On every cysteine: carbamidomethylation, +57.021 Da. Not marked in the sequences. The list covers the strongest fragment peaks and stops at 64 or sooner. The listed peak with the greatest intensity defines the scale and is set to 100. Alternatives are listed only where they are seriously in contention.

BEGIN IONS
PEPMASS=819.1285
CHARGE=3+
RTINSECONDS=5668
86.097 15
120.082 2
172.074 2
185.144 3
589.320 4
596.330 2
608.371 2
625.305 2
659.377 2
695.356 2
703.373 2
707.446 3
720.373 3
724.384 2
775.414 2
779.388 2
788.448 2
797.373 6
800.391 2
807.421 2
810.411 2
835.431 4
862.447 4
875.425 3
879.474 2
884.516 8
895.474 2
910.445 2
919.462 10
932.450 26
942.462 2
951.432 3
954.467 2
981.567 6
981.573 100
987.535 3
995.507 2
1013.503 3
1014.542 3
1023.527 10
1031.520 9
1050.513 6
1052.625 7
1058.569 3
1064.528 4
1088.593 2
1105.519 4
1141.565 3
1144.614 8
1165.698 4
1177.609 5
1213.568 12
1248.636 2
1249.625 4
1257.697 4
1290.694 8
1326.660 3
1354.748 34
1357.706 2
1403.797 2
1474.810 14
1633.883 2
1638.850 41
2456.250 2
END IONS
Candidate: LLPGQSPGCLPGLLAPPAQNITLK
Confidence: 0.90
Could also be: none
Modified residues: only the fixed ones | Molecular formula: C111H187N29O31S | Error: -1.3 ppm | Matched intensity: 40% | Bond coverage: 8 of 23 | Precursor neutral mass: 2454.364 Da | Stretches of unproven order: L1-S6, P7-C9, P11-G12, P17-K24
Matched peaks: 981.573 is y9+ | 86.097 is immonium L/I | 1474.810 is b15+ | 1023.527 is b10+ | 884.516 is y8+ | 1290.694 is b13+ | 1052.625 is y10+ | 1177.609 is b12+ | 1165.698 is y11+ | 1403.797 is b14+ | 910.445 is b9+ | 596.330 is b6+

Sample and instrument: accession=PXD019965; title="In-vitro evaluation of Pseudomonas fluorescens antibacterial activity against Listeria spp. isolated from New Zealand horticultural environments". The sample comes from Pseudomonas fluorescens. Sample details: material: cells; medium: BHI broth; time: 24 h growth; extract: whole-cell lysate, tryptic digest. Protease: trypsin. Note that the instrument was TripleTOF 6600.